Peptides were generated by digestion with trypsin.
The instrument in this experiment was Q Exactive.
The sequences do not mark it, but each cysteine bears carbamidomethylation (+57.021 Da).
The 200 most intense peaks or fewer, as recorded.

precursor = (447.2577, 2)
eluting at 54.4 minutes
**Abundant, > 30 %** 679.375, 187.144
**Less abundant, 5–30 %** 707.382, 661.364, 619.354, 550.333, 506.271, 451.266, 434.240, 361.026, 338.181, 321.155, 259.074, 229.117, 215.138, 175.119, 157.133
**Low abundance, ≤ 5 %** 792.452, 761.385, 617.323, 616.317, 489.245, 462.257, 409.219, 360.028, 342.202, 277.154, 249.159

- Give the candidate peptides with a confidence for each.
  TLEYLVR
Certainty: strong
Could also be: -

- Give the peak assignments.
  y1 (175.119); a2 (187.144); b2 (215.138); internal YL-CO (249.159); internal YL (277.154); y4 (550.333); y5-H2O (661.364); y5 (679.375); y6 (792.452)

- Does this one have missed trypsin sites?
  Count: 0.

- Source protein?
  Rho GTPase-activating protein 33 isoform X1 (LOC106605587, A0ABM3EU60), residues 437 to 443.

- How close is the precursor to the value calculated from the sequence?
  Computed m/z 447.2582, giving -1.1 ppm error.

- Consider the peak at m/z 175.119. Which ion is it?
  Peak m/z 175.119 -> y1: the last residue (R), charge 1+.